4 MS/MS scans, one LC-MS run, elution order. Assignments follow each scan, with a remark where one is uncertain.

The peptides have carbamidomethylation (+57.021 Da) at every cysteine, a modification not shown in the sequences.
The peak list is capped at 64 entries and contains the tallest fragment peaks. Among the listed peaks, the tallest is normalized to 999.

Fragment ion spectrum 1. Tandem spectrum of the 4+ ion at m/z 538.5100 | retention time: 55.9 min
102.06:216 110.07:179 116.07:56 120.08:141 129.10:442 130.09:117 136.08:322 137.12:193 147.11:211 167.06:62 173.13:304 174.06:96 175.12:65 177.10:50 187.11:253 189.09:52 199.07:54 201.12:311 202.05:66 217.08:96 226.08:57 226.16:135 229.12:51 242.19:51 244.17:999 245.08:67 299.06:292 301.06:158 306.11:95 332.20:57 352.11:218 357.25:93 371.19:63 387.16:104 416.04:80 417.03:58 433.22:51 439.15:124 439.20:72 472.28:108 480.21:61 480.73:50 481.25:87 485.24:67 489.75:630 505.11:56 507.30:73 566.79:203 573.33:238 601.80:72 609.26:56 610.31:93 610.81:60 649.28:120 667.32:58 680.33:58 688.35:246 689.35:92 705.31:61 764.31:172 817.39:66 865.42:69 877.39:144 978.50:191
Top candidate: IKQHLENDPGSN(deam)EDTDIPK
Confidence: 85%
Could also be: IKQHLENDPGSNEDTDIPK at M+1 (10%)
Formula: C90H143N25O36; Protein: Thioredoxin-like protein 1 (TXNL1, O43396); Measured neutral mass: 2150.011 Da
Marked peaks under the best match:
imm. E 102.06
imm. H 110.07
y1-H2O 129.10
y1-NH3 130.09
y1 147.11
y2-H2O 226.16
b2 242.19
y2 244.17
y3 357.25
y4 472.28
b8-NH3++ 481.25
b8++ 489.75
b4 507.30
b10++ 566.79
y5 573.33
b11++ 610.31
y6 688.35
y7 817.39
b8 978.50

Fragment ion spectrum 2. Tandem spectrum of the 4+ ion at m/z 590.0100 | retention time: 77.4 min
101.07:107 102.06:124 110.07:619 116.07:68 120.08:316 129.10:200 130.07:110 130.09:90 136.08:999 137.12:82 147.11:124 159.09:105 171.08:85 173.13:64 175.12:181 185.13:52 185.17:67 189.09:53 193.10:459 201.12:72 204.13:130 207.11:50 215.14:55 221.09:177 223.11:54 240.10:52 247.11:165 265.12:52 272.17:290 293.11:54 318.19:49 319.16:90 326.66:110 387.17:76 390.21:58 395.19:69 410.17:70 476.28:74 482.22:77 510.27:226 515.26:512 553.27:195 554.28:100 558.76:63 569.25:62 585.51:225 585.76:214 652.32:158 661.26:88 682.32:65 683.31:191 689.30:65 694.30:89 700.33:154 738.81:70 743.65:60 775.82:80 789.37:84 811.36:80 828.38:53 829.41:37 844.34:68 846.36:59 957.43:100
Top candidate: Q(deam)YNRDWQSYYYHHPQDR
Confidence: 60%
Could also be: QYN(deam)RDWQSYYYHHPQDR (20%); something else (20%)
Localization is not certain.
Protein: Heterogeneous nuclear ribonucleoprotein U-like protein 2 (HNRNPUL2, Q1KMD3); Measured neutral mass: 2356.011 Da
Marked peaks under the best match:
imm. Q 101.07
a1 102.06
imm. H 110.07
imm. Y 136.08
imm. W 159.09
y1 175.12
a2 265.12
b2 293.11
y5++ 326.66
y6++ 395.19
y4 515.26
parent-H2O++++ 585.51
parent-NH3++++ 585.76
y5 652.32
b5-NH3 661.26
y10++ 683.31
b10-H2O++ 694.30
y11-NH3++ 738.81
b11-H2O++ 775.82
y6 789.37
b12-H2O++ 844.34
b6-H2O 846.36

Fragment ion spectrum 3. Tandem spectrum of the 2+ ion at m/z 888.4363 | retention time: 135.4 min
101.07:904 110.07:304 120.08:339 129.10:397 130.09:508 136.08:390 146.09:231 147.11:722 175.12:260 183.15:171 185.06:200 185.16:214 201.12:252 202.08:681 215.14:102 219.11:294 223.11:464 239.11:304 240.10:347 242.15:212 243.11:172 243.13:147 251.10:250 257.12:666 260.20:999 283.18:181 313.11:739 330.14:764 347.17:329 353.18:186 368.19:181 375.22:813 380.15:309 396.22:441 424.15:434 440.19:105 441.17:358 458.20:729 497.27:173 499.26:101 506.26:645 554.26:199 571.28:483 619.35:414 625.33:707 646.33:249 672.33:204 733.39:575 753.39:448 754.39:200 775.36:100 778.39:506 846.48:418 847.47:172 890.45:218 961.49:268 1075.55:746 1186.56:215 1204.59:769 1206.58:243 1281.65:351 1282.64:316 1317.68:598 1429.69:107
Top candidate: SNQQLENDLNLMDIK at M+1
Confidence: 90%
Formula: C73H123N21O28S; Protein: Ras GTPase-activating-like protein IQGAP1 (IQGAP1, P46940); Measured neutral mass: 1774.858 Da (M+1 peak)
Marked peaks:
imm. Q 101.07
y1-H2O 129.10
y1-NH3 130.09
y1 147.11
b2-NH3 185.06
b2 202.08
internal-LE-CO 215.14
internal-QL 242.15
internal-NQ 243.11
internal-LE 243.13
internal-QQ 257.12
y2 260.20
b3-NH3 313.11
b3 330.14
y3 375.22
b4-H2O 440.19
b4-NH3 441.17
b4 458.20
internal-QQLE 499.26
y4 506.26
b5-NH3 554.26
b5 571.28
y5 619.35
y6 733.39
y13-H2O++ 778.39
y7 846.48
y9 1075.55
y10 1204.59
y11 1317.68

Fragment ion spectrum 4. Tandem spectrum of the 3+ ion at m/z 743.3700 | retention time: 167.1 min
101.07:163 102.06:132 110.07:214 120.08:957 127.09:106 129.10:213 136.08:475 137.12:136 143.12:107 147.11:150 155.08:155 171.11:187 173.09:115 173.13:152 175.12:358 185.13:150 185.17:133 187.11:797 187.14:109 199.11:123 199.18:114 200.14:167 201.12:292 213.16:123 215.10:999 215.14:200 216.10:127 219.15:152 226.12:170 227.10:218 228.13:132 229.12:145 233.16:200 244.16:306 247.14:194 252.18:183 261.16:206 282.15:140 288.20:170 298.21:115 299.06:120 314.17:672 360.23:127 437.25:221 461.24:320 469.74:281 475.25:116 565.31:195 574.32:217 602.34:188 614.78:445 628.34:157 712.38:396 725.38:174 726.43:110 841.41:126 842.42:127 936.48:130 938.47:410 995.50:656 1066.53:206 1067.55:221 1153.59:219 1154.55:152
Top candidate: DVVFLIDGSQSAGPEFQYVR at M+1
Confidence: 55%
Could also be: DVVFLIDGSQ(deam)SAGPEFQYVR (35%)
The extra dalton could be deamidation or an isotope peak.
Protein: Collagen alpha-3(VI) chain (COL6A3, P12111); Measured neutral mass: 2227.088 Da (M+1 peak)
Marked peaks under the best match:
imm. Q 101.07
imm. E 102.06
imm. F 120.08
internal-GP-CO 127.09
imm. Y 136.08
internal-GP 155.08
y1 175.12
a2 187.11
internal-PE-CO 199.11
internal-ID-CO 201.12
b2 215.10
internal-VF-CO 219.15
internal-AGP 226.12
internal-PE 227.10
internal-ID 229.12
internal-FL-CO 233.16
internal-VF 247.14
internal-FL 261.16
b3 314.17
internal-VFL 360.23
y3 437.25
b4 461.24
y7++ 469.74
y4 565.31
b5 574.32
y5 712.38
y6 841.41
y6 isotope 842.42
y7 938.47
y8 995.50
y9 1066.53

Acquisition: The specimen is from Homo sapiens. The protein sample was treated with trypsin for digestion. The data were collected using HCD fragmentation.